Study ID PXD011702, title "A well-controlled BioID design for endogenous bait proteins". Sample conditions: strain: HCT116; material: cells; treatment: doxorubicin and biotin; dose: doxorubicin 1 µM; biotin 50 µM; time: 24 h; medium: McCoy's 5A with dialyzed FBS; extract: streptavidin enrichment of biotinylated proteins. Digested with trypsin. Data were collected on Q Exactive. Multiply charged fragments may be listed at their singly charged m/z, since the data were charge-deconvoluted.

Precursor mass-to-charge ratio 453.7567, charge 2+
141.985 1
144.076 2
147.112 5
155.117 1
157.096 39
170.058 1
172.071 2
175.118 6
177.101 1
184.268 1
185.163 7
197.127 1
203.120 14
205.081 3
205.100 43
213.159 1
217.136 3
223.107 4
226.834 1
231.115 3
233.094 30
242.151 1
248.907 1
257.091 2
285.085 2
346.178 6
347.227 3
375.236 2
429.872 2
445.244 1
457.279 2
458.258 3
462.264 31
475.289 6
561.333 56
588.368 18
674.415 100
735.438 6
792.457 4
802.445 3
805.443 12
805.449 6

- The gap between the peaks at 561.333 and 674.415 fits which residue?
  Observed difference: 113.082. Matching residue: leucine or isoleucine (L/I). Residue mass: 113.084.

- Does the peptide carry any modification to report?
  Nope.

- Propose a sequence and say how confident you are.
    TMLVSSLR (very strong)

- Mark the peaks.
  175.118: y1, 185.163: int. LV-CO, 205.100: a2, 213.159: int. LV, 233.094: b2, 346.178: b3, 375.236: y3, 445.244: b4, 462.264: y4, 561.333: y5, 674.415: y6, 805.449: y7

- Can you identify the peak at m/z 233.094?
  m/z 233.094 is labelled b2, which refers to the first 2 residues (TM), charge 1+.

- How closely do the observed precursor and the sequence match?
  Calculation gives m/z 453.7575, hence an error of -1.8 ppm.

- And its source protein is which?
  Pyruvate carboxylase, mitochondrial (PC, P11498), residues 753 to 760.

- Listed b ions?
  b2, b3 and b4.